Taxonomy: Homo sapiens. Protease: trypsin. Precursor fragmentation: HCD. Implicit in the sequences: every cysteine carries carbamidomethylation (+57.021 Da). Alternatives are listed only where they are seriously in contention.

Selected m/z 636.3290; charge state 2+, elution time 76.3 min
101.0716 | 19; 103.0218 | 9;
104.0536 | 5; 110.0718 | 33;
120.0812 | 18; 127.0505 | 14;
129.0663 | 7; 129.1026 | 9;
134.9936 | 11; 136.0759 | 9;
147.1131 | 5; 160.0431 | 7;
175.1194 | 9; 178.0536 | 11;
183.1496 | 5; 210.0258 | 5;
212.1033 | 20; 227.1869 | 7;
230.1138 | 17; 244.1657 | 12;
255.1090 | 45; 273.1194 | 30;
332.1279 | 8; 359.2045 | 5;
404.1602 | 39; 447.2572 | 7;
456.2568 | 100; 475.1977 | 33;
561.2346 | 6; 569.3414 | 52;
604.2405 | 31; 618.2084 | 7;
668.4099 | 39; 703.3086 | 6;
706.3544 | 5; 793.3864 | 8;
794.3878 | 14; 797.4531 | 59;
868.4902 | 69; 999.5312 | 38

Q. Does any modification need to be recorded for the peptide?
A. Yes (carbamylation on the N-terminus).

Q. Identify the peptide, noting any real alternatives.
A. [Carbamyl]-TQMAEVLPSPR 0.99

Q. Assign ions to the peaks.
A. immonium Q at 101.0716, immonium M at 104.0536, y1 at 175.1194, b2-H2O at 255.1090, b2 at 273.1194, int MAE at 332.1279, y3 at 359.2045, b3 at 404.1602, y4 at 456.2568, b4 at 475.1977, y5 at 569.3414, b5 at 604.2405, y6 at 668.4099, b6 at 703.3086, y7 at 797.4531, y8 at 868.4902, y9 at 999.5312